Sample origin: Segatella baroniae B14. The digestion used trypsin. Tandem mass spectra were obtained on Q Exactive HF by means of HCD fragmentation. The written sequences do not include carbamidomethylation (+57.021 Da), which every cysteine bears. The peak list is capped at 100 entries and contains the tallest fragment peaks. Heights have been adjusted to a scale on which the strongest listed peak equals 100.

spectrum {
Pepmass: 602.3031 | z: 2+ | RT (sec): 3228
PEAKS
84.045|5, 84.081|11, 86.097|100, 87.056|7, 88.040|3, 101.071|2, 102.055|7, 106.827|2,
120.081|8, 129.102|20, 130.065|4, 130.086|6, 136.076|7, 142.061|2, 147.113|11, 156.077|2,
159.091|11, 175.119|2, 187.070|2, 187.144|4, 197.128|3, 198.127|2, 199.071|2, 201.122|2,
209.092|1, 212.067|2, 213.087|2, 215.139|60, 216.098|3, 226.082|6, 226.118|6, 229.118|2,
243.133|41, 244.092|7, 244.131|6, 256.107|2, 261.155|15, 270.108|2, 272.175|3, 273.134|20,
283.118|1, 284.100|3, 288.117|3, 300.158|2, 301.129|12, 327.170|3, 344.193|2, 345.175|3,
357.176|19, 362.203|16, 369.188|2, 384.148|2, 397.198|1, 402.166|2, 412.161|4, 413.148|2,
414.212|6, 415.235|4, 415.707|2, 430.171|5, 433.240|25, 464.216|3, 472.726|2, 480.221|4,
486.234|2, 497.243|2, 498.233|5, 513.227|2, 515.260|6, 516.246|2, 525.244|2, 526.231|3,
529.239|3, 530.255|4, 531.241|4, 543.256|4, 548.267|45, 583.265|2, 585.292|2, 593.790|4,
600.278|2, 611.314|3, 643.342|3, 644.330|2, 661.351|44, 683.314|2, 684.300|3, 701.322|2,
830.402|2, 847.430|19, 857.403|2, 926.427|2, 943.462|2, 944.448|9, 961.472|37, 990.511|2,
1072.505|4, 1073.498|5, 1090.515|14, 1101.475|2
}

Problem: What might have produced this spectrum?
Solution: IENWIDATNK
Estimated confidence: 0.99

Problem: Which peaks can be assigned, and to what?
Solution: immonium E-H2O (84.045), immonium K-NH3 (84.081), immonium L/I (86.097), immonium N (87.056), immonium D (88.040), immonium E (102.055), y1-H2O (129.102), y1-NH3 (130.086), y1 (147.113), immonium W (159.091), internal DA (187.070), internal ID-CO (201.122), a2 (215.139), internal TN (216.098), internal EN-H2O (226.082), internal ID (229.118), b2 (243.133), internal EN (244.092), y2-NH3 (244.131), y2 (261.155), internal DAT-H2O (270.108), internal NW-CO (273.134), internal DAT (288.117), internal NW (301.129), y3-H2O (344.193), y3-NH3 (345.175), b3 (357.176), y3 (362.203), internal ENW-H2O (412.161), internal NWI (414.212), y7-NH3++ (415.707), internal ENW (430.171), y4 (433.240), y8-NH3++ (472.726), internal WIDA (486.234), a4 (515.260), b4-H2O (525.244), b4-NH3 (526.231), internal NWID (529.239), y5-H2O (530.255), y5-NH3 (531.241), b4 (543.256), y5 (548.267), precursor-NH3++ (593.790), y6-H2O (643.342), y6-NH3 (644.330), y6 (661.351), y7-NH3 (830.402), y7 (847.430), b8-NH3 (926.427), y8-NH3 (944.448), y8 (961.472), y9-H2O (1072.505), y9-NH3 (1073.498), y9 (1090.515)

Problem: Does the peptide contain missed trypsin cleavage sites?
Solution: Zero.

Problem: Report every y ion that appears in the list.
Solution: y1, y2, y3, y4, y5, y6, y7, y8 and y9.